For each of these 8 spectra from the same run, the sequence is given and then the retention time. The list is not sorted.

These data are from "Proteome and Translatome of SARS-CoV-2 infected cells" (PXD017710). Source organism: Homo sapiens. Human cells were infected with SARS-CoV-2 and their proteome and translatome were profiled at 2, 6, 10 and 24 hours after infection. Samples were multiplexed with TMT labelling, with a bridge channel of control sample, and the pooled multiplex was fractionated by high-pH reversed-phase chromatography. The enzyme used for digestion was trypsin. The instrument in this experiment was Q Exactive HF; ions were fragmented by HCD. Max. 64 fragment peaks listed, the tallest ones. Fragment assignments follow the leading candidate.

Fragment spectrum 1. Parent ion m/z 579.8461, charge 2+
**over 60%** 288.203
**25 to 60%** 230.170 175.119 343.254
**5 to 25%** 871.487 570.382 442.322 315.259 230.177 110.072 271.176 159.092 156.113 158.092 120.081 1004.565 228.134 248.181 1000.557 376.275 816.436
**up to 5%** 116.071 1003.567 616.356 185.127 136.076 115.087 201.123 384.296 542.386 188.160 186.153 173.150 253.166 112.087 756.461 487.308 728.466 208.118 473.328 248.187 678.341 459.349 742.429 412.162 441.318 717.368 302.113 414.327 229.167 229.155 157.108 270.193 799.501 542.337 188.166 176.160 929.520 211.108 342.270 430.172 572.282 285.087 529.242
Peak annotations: y1 +R (175.119) | y2 +I (288.203) | y5 +QWD (717.368) | y6 +V (816.436) | b1 +(+229.16)-I (343.254) | b2 +V (442.322) | b3 +Q (570.382) | b4 +W (756.461) | b5 +D (871.487) | y1-H2O (157.108) | y1-NH3 (158.092) | y2-H2O (270.193) | y2-NH3 (271.176) | y4-NH3 (572.282) | a1 (315.259) | a2 (414.327) | a3 (542.386) | a4 (728.466) | internal-VQ (228.134) | internal-WD (302.113) | internal-QWD (430.172) | internal-VQWD (529.242) | Imm-R-NH3 (112.087) | Imm-W (159.092) | tag ion (230.170)
Rank 1: (+229.16)-IVQWDIR 99%
Eluted at 80.0 min

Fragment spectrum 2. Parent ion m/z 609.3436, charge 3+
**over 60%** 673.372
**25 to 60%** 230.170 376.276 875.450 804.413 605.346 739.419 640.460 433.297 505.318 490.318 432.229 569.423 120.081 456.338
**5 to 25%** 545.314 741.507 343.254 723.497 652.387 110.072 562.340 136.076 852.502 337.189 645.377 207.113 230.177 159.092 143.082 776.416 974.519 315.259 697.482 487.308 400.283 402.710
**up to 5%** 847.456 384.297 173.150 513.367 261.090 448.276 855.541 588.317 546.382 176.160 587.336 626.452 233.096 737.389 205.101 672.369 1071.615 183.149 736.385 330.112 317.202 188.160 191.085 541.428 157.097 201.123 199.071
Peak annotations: y1 +K(+229.16) (376.276) | y2 +E (505.318) | y3 +F (652.387) | y4 +S (739.419) | y5 +L (852.502) | b1 +(+229.16)-S (317.202) | b2 +D (432.229) | b3 +L (545.314) | b4 +Q (673.372) | b5 +M (804.413) | b6 +A (875.450) | b7 +V (974.519) | y2-H2O (487.308) | a4 (645.377) | a5 (776.416) | a6 (847.456) | internal-LS (201.123) | Imm-F (120.081) | tag ion (230.170)
Rank 1: (+229.16)-SDLQMAVLSFEK(+229.16) 99%
Eluted at 117.4 min

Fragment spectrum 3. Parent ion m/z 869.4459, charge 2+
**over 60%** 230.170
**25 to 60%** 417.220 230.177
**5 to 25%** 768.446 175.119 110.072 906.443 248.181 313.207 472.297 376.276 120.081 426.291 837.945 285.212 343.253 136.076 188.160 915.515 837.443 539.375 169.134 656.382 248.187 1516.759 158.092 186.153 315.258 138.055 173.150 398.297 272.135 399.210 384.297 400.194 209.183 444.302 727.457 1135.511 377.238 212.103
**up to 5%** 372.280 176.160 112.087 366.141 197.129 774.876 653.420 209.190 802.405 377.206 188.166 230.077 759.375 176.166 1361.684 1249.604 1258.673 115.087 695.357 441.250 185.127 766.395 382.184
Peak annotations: y1 +R (175.119) | y3 +QN (417.220) | y6 +LND (759.375) | y7 +F (906.443) | y9 +ND (1135.511) | y11 +LL (1361.684) | b1 +(+229.16)-M(+15.99) (377.206) | y1-NH3 (158.092) | y2-NH3 (272.135) | y3-H2O (399.210) | y3-NH3 (400.194) | b2-CH4SO (426.291) | b3-CH4SO (539.375) | b4-CH4SO (653.420) | b5-CH4SO (768.446) | b6-CH4SO (915.515) | precursor-CH4SO++ (837.443) | Imm-R-NH3 (112.087) | Imm-F (120.081) | tag ion (230.170) | precursor-CH4SO++ iso1 (837.945)
Rank 1: (+229.16)-M(+15.99)LLNDFLNDQNR 99%
Eluted at 97.9 min

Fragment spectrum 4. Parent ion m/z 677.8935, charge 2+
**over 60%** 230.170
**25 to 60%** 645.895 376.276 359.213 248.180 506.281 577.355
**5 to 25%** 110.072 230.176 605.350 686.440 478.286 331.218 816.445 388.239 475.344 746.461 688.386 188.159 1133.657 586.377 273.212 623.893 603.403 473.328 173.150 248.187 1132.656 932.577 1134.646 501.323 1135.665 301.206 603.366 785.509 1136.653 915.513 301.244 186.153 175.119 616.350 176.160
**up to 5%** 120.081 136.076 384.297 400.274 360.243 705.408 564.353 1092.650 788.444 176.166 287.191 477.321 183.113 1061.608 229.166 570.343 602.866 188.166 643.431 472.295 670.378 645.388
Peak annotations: y1 +K(+229.16) (376.276) | y2 +V (475.344) | y3 +Q (603.403) | b1 +(+229.16)-E (359.213) | b2 +F (506.281) | b3 +V (605.350) | y3-NH3 (586.377) | y4-CH4SO (686.440) | y5-CH4SO (785.509) | y6-CH4SO (932.577) | b4-CH4SO (688.386) | b5-CH4SO (816.445) | b6-CH4SO (915.513) | a1 (331.218) | a2 (478.286) | a3 (577.355) | precursor-CH4SO++ (645.895) | Imm-F (120.081) | tag ion (230.170)
Rank 1: (+229.16)-EFVM(+15.99)QVK(+229.16) 99%
Eluted at 52.1 min

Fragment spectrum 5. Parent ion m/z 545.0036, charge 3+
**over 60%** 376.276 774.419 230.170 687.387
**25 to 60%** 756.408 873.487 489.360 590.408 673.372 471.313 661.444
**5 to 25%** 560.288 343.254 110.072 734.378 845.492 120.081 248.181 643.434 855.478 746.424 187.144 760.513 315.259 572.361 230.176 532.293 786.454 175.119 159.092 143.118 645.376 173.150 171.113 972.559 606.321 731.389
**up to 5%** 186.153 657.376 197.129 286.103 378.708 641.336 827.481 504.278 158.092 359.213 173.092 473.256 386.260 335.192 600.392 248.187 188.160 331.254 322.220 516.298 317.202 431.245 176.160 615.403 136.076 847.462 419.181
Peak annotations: y1 +K(+229.16) (376.276) | y2 +L (489.360) | y3 +T (590.408) | y4 +A (661.444) | y5 +V (760.513) | b1 +(+229.16)-I (343.254) | b2 +Q (471.313) | b3 +T (572.361) | b4 +D (687.387) | b5 +S (774.419) | b6 +V (873.487) | b7 +V (972.559) | y4-H2O (643.434) | y4-H2O++ (322.220) | b5-H2O (756.408) | b6-H2O (855.478) | a1 (315.259) | a5 (746.424) | a6 (845.492) | internal-VA-CO (143.118) | internal-VA (171.113) | internal-AT (173.092) | tag ion (230.170)
Rank 1: (+229.16)-IQTDSVVATLK(+229.16) 99%
Eluted at 83.0 min

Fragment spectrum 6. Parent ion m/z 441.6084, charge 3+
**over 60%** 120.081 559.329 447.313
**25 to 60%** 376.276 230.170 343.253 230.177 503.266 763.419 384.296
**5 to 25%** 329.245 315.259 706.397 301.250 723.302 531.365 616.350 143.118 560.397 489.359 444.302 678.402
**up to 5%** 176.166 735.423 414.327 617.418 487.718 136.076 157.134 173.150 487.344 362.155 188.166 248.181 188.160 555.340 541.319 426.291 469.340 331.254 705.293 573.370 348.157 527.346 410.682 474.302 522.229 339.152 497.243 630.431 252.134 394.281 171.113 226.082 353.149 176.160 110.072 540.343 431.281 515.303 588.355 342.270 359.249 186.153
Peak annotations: y1 +K(+229.16) (376.276) | y2 +A (447.313) | y3 +L (560.397) | y4 +G (617.418) | b1 +(+229.16)-I (343.253) | b2 +T (444.302) | b3 +D (559.329) | b4 +F (706.397) | b5 +G (763.419) | y1-NH3 (359.249) | b2-H2O (426.291) | b3-H2O (541.319) | a1 (315.259) | a4 (678.402) | a5 (735.423) | internal-GL-CO (143.118) | internal-GL (171.113) | Imm-F (120.081) | tag ion (230.170)
Rank 1: (+229.16)-ITDFGLAK(+229.16) 99%
Eluted at 87.0 min

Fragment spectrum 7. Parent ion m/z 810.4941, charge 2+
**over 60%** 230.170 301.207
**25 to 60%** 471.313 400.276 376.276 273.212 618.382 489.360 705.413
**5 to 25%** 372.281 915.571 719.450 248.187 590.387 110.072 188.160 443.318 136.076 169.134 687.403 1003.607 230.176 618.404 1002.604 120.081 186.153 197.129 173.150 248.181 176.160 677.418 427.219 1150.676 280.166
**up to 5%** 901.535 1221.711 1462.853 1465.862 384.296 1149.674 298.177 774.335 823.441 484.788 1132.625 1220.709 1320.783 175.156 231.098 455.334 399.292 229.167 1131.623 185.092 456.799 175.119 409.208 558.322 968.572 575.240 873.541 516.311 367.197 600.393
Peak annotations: y1 +K(+229.16) (376.276) | y2 +L (489.360) | y3 +E (618.404) | y4 +T (719.450) | y6 +PV (915.571) | y7 +S (1002.604) | y8 +F (1149.674) | y9 +A (1220.709) | b1 +(+229.16)-A (301.207) | b2 +V (400.276) | b3 +A (471.313) | b4 +F (618.382) | b5 +S (705.413) | b7 +PV (901.535) | b9 +TE (1131.623) | y3-H2O (600.393) | b5-H2O (687.403) | a1 (273.212) | a2 (372.281) | a3 (443.318) | a4 (590.387) | a5 (677.418) | a7 (873.541) | internal-PV-CO (169.134) | internal-SP (185.092) | internal-PV (197.129) | internal-TE (231.098) | internal-PVT-H2O (280.166) | internal-PVT (298.177) | internal-PVTE (427.219) | Imm-F (120.081) | tag ion (230.170) | y7 iso1 (1003.607) | b9 iso1 (1132.625) | y8 iso1 (1150.676) | y9 iso1 (1221.711)
Rank 1: (+229.16)-AVAFSPVTELK(+229.16) 99%
Eluted at 95.0 min

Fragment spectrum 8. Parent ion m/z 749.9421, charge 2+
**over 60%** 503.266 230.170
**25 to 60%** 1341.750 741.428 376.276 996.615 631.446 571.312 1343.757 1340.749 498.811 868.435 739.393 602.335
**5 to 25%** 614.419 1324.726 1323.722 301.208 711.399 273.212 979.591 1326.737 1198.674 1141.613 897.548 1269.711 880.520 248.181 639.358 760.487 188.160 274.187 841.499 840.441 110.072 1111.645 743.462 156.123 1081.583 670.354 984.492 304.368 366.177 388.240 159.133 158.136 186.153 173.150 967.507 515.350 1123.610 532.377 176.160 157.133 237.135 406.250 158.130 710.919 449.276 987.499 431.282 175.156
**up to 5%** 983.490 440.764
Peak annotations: y1 +K(+229.16) (376.276) | y2 +R (532.377) | y3 +V (631.446) | y4 +E (760.487) | y5 +H (897.548) | y5++ (449.276) | y6 +V (996.615) | y6++ (498.811) | y7 +D (1111.645) | y8 +S (1198.674) | b1 +(+229.16)-A (301.208) | b2 +S (388.240) | b3 +D (503.266) | b4 +V (602.335) | b5 +H (739.393) | b6 +E (868.435) | b7 +V (967.507) | b8 +R (1123.610) | y2-NH3 (515.350) | y3-NH3 (614.419) | y4-NH3 (743.462) | y5-NH3 (880.520) | y5-NH3++ (440.764) | y6-NH3 (979.591) | a1 (273.212) | a5 (711.399) | a6 (840.441) | precursor-NH3++ (741.428) | internal-VH (237.135) | internal-VHE (366.177) | Imm-H (110.072) | tag ion (230.170)
Rank 1: (+229.16)-ASDVHEVRK(+229.16) 99%
Eluted at 13.2 min